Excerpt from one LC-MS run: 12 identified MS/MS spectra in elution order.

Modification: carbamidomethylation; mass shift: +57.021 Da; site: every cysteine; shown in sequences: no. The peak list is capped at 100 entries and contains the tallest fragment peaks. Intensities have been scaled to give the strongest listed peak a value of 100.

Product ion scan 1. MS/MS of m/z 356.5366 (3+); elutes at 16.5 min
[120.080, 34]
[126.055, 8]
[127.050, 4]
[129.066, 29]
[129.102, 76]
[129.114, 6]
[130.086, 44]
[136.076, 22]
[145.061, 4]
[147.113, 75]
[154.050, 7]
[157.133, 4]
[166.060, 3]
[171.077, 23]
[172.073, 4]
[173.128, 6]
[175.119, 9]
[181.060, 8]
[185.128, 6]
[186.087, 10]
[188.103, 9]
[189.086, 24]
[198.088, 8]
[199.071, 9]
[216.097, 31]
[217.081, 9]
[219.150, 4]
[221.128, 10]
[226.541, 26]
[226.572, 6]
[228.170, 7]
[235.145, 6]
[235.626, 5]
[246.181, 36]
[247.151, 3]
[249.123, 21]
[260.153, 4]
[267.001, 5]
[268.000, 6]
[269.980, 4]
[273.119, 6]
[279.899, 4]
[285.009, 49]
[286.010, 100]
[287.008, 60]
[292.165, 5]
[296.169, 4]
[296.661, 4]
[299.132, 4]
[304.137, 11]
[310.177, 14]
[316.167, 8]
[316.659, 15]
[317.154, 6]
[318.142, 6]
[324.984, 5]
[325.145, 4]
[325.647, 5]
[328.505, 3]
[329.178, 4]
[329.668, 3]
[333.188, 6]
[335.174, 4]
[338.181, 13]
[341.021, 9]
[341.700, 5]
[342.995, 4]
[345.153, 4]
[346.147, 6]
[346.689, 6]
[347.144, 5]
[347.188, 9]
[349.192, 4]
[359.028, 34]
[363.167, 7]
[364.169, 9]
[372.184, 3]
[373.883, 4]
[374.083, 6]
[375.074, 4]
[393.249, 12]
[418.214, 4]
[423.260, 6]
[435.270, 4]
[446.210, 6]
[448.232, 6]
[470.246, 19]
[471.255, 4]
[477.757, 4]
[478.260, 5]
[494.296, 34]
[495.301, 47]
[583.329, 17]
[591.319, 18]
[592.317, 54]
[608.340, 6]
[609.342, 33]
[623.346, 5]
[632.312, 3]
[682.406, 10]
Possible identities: {"LSGQVIHTGR": 0.90}
Identified fragments:
mz,ion
129.114,imm R
173.128,a2
175.119,y1
235.626,y4++
292.165,y5++
333.188,y3
341.700,y6++
470.246,y4
477.757,y9++
478.260,y9++ isotope
583.329,y5
682.406,y6

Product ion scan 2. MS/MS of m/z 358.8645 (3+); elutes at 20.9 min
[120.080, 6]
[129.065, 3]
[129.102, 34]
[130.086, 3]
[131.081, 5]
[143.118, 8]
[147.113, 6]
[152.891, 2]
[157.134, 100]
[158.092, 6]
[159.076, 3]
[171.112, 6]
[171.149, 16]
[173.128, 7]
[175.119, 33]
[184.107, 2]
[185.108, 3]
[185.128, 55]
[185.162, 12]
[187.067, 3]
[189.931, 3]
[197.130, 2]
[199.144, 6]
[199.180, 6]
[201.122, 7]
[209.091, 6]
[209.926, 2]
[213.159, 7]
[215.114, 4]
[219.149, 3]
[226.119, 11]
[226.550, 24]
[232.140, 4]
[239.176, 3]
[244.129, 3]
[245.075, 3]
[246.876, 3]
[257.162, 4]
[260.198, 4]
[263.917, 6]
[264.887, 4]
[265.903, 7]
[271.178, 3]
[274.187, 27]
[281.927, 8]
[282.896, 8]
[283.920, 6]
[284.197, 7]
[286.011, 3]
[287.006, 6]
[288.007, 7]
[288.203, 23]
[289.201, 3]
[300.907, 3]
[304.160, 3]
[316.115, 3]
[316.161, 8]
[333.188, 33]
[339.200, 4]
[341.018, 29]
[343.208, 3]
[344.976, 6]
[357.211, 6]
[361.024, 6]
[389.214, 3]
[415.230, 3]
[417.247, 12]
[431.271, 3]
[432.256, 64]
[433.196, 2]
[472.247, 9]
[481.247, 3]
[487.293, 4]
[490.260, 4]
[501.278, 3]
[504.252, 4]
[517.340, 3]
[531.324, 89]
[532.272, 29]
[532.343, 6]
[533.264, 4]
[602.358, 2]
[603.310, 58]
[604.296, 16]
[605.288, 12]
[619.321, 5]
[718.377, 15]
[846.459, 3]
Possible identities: {"LDKLDTDVR": 0.90}
Identified fragments:
mz,ion
158.092,y1-NH3
175.119,y1
201.122,a2
257.162,y2-NH3
274.187,y2
339.200,b3-H2O
357.211,b3
389.214,y3
415.230,y7-NH3++
472.247,y4-H2O
481.247,y8++
490.260,y4
605.288,y5
718.377,y6
846.459,y7

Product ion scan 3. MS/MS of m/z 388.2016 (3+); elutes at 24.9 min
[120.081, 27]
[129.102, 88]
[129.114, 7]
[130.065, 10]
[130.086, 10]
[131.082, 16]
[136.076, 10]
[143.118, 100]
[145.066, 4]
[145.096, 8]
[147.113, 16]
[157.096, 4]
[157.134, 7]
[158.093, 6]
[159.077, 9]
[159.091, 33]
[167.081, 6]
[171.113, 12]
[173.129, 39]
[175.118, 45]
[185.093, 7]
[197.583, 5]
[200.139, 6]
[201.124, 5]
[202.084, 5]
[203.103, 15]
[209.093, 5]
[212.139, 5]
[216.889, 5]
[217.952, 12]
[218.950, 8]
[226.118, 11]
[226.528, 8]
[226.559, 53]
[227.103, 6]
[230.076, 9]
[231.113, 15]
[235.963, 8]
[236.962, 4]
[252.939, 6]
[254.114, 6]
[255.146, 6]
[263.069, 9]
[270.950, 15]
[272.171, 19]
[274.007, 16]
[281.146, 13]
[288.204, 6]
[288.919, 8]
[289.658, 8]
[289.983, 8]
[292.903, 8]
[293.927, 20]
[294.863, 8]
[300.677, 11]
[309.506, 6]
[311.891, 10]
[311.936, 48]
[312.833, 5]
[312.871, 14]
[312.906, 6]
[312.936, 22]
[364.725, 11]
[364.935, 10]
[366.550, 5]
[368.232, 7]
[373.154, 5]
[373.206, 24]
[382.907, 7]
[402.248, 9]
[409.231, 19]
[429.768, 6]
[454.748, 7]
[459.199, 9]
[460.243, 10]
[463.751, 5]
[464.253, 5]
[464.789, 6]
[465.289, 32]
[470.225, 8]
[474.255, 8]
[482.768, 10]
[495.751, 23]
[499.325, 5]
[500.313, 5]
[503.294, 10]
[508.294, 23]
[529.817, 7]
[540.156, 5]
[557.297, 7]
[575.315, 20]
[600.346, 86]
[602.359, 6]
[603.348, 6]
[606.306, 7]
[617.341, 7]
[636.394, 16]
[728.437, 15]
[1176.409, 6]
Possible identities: {"KYQWPSPEK": 0.90}
Identified fragments:
mz,ion
129.102,y1-H2O
130.086,y1-NH3
136.076,imm Y
147.113,y1
159.091,imm W
373.206,y3
460.243,y4
557.297,y5
606.306,b4

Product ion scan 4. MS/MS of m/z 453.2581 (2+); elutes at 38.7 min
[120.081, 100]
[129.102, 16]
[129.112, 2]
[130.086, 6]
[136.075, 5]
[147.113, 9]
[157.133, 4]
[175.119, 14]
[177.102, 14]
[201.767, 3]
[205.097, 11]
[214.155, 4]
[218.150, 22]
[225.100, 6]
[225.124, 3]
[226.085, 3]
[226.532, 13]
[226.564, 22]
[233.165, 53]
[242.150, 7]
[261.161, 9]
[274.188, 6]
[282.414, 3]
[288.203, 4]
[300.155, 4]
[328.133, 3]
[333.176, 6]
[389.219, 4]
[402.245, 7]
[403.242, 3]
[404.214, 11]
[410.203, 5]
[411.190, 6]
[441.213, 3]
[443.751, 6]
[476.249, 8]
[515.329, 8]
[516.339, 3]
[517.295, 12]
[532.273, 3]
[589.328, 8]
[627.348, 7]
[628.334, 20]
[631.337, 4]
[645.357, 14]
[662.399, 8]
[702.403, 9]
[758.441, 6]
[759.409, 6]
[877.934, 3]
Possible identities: {"FIQLADAK": 0.99}
Identified fragments:
mz,ion
120.081,imm F
129.102,y1-H2O
130.086,y1-NH3
147.113,y1
214.155,internal IQ-CO
218.150,y2
233.165,a2
242.150,internal IQ
261.161,b2
300.155,internal LAD
333.176,y3
389.219,b3
404.214,y4
517.295,y5
627.348,y6-H2O
628.334,y6-NH3
645.357,y6
758.441,y7
759.409,b7

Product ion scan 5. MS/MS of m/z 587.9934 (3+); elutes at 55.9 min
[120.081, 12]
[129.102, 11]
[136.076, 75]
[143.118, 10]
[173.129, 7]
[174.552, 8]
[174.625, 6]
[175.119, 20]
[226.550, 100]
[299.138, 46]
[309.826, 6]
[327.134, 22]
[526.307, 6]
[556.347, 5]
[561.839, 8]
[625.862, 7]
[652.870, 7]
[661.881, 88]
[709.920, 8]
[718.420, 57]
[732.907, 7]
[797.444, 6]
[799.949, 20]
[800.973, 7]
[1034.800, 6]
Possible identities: {"YYLPSRLETLTIHR": 0.90}
Identified fragments:
mz,ion
136.076,imm Y
175.119,y1
299.138,a2
327.134,b2
526.307,y4
652.870,y11-H2O++
661.881,y11++
709.920,y12-NH3++
718.420,y12++
799.949,y13++

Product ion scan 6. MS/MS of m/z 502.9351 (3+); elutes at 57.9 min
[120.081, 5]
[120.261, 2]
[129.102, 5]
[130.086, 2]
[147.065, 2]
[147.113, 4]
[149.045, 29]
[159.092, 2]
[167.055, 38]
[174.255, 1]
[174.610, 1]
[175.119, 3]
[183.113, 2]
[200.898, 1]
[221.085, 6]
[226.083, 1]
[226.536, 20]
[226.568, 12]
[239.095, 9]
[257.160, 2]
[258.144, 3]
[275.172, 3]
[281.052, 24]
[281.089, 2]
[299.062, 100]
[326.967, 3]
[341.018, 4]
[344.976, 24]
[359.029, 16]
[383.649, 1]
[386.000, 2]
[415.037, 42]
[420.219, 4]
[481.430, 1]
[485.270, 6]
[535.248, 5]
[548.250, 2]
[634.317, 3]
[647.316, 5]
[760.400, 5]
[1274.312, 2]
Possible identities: {"ERFDVIIVDTSGR": 0.90}
Identified fragments:
mz,ion
120.081,imm F
175.119,y1
420.219,y4
535.248,y5
548.250,b4
634.317,y6
647.316,b5
760.400,b6

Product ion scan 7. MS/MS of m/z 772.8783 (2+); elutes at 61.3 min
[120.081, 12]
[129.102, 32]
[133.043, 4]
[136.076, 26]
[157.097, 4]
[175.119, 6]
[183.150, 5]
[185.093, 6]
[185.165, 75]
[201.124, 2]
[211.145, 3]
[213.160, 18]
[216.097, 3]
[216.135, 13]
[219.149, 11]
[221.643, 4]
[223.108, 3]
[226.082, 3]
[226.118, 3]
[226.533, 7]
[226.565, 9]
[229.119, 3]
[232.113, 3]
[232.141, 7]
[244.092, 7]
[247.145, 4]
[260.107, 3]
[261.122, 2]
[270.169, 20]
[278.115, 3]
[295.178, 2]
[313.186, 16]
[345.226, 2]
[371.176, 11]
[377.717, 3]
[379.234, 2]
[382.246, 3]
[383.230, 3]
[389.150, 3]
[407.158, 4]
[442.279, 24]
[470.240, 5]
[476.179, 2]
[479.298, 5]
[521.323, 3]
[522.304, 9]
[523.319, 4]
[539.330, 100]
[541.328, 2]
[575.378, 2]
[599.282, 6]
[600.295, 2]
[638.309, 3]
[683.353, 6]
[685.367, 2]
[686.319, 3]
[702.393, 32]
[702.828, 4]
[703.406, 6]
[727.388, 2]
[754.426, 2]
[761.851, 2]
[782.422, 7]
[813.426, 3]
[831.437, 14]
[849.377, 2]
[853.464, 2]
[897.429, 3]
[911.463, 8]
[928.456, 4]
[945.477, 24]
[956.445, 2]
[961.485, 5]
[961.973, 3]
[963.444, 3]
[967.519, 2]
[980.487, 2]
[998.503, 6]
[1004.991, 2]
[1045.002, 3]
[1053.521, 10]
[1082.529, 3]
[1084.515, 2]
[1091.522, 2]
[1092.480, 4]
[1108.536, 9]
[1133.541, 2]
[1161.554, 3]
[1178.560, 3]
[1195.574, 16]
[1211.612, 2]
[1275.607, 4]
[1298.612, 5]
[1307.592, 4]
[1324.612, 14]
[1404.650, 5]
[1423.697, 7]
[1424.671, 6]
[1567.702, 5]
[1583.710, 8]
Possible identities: {"VFSEDNYDTLITK": 0.90}
Identified fragments:
mz,ion
120.081,imm F
129.102,y1-H2O
136.076,imm Y
219.149,a2
247.145,b2
575.378,y5
853.464,y7
967.519,y8
1082.529,y9
1298.612,y11
Further peaks fit a co-eluting peptide: LVPSKPLCVESYNEYPPLGR [z=3] - y1 175.119, b2 213.160, y2 232.141, y3 345.226, y4 442.279, y5 539.330, y6 702.393, y7 831.437, y8 945.477, y10 1195.574, y11 1324.612, y13 1583.710

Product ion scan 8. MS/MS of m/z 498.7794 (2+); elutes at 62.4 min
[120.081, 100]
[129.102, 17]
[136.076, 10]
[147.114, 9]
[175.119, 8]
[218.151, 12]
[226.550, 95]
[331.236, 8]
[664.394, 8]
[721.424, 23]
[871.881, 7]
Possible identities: {"GAFGSVFLAK": 0.99}
Identified fragments:
mz,ion
120.081,imm F
129.102,y1-H2O
147.114,y1
218.151,y2
331.236,y3
664.394,y6
721.424,y7

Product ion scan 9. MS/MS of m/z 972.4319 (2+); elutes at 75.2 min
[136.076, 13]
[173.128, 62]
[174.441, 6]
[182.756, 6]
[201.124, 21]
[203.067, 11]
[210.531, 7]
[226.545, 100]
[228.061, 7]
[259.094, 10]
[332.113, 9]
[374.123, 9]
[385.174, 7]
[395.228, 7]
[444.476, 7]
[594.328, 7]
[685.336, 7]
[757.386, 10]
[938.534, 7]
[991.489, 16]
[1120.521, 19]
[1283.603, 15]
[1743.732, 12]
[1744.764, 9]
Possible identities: {"TVSDEEYESFYQATFK": 0.90}
Identified fragments:
mz,ion
136.076,imm Y
173.128,a2
201.124,b2
203.067,internal SD
259.094,internal EE
385.174,b4-H2O
395.228,y3
594.328,y5
757.386,y6
991.489,y8
1120.521,y9
1283.603,y10
1743.732,y14

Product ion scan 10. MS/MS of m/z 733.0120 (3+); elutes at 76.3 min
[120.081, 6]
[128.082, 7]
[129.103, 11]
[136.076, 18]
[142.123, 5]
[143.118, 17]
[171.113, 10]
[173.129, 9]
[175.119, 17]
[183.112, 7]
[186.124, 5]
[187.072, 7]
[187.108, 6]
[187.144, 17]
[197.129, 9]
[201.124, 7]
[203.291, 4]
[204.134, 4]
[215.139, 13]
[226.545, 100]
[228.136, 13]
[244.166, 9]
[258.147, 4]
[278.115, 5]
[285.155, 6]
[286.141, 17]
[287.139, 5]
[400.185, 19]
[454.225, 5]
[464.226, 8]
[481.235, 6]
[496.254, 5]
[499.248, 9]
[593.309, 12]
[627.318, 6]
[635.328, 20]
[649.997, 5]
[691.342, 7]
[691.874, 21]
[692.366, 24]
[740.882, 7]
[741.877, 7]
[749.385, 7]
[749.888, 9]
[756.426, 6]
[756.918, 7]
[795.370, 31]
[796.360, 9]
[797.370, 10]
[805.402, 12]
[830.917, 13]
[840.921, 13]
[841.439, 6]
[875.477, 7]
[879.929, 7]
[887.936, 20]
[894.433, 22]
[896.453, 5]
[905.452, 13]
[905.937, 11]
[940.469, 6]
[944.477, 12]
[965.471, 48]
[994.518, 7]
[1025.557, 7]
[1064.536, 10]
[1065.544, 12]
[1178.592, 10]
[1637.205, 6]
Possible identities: {"DASNEAEVLVRDYGVDASMR": 0.90}
Identified fragments:
mz,ion
136.076,imm Y
175.119,y1
187.072,b2
464.226,y4
691.342,y12++
740.882,y13++
805.402,y14++
840.921,y15++
896.453,y16-H2O++
905.452,y16++
Further peaks fit a co-eluting peptide: DGLNVAVSDLSSMR [z=2] - b3 286.141, b4 400.185, b5 499.248, y5 593.309, y7 795.370, y8 894.433, y9 965.471, y10 1064.536

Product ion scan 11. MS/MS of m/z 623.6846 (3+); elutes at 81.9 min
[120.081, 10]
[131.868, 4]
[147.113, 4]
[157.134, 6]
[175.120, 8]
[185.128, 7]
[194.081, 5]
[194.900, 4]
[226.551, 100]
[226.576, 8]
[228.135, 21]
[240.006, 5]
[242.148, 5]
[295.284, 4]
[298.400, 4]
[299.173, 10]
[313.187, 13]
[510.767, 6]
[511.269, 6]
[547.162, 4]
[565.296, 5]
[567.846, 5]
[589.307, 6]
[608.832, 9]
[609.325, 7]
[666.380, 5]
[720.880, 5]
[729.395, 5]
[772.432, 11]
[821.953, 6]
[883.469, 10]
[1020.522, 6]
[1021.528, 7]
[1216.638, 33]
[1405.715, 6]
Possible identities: {"VQAIQLPVHFDYVALR": 0.90}
Identified fragments:
mz,ion
120.081,imm F
175.120,y1
228.135,b2
299.173,b3
313.187,internal QAI
510.767,y8++
511.269,y8++ isotope
608.832,y10++
720.880,y12-NH3++
729.395,y12++
883.469,y7
1020.522,y8
1021.528,y8 isotope
1216.638,y10

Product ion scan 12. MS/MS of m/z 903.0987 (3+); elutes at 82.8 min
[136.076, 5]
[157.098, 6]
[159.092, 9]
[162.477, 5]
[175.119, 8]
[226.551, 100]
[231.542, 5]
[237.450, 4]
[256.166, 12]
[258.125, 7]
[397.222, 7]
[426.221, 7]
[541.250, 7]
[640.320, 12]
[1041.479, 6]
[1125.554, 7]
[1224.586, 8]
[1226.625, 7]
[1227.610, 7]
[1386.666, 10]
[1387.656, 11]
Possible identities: {"GVVAWLASDASTYCTGSDIIVDGGHR": 0.90}
Identified fragments:
mz,ion
136.076,imm Y
157.098,b2
159.092,imm W
175.119,y1
256.166,b3
426.221,y4
541.250,y5
640.320,y6
1041.479,y20++
1125.554,y11
1226.625,y12
1386.666,y13

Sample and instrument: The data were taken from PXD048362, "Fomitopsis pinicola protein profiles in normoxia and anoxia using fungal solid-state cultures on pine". Sample origin: Fomitopsis pinicola. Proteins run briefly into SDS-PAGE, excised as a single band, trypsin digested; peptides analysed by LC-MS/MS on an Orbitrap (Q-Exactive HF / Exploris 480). The peptides result from digestion with trypsin. Measured on Orbitrap Exploris 480.